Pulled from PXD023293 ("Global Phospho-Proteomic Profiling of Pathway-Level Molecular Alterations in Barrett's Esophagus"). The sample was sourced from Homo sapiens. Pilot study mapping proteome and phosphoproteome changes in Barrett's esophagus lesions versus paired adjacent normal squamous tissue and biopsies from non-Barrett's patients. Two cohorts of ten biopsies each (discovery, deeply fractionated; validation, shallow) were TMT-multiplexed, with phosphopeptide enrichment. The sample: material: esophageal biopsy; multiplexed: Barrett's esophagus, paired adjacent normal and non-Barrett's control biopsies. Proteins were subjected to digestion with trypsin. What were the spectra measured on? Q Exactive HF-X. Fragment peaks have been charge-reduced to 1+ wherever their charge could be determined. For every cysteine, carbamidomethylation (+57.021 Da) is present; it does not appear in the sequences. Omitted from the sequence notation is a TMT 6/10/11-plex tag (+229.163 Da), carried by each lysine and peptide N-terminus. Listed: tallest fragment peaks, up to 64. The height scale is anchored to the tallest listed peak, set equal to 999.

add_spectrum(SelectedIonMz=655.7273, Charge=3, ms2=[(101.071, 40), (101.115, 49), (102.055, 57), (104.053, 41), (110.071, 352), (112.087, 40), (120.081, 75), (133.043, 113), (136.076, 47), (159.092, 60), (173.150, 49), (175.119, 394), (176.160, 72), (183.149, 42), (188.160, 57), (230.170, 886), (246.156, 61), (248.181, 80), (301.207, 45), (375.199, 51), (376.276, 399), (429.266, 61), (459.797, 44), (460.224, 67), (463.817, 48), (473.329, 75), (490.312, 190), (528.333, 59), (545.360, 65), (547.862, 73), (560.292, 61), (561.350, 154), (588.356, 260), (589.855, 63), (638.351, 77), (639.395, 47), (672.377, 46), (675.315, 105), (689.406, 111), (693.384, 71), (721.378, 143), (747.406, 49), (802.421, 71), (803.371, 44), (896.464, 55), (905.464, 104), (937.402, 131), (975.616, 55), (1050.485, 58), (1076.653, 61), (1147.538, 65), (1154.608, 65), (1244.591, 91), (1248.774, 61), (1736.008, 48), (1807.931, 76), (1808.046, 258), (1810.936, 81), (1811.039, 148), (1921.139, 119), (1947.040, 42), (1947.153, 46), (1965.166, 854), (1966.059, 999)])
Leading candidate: MSLKGTTVTPDK
Match confidence: high
Modified residues: only the fixed ones | Chemical formula: C78[13C]12H156N17[15N]3O25S | Calculated monoisotopic mass: 1964.1585 Da | Intensity explained: 33% | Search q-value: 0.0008 | From protein: Proteasomal ubiquitin receptor ADRM1 (ADRM1, Q16186) | Protein's organism: Homo sapiens | Measured neutral mass: 1964.160 Da | Order not fixed by the main ion series: M1-K4, T7-V8
Labelled peaks: 104.053 -> immonium M, 230.170 -> whole tag, 246.156 -> y(2)++, 376.276 -> y(1), 459.797 -> b(4)++, 588.356 -> y(3), 672.377 -> y(4)-NH3, 689.406 -> y(4), 975.616 -> b(5), 1076.653 -> b(6), 1965.166 -> precursor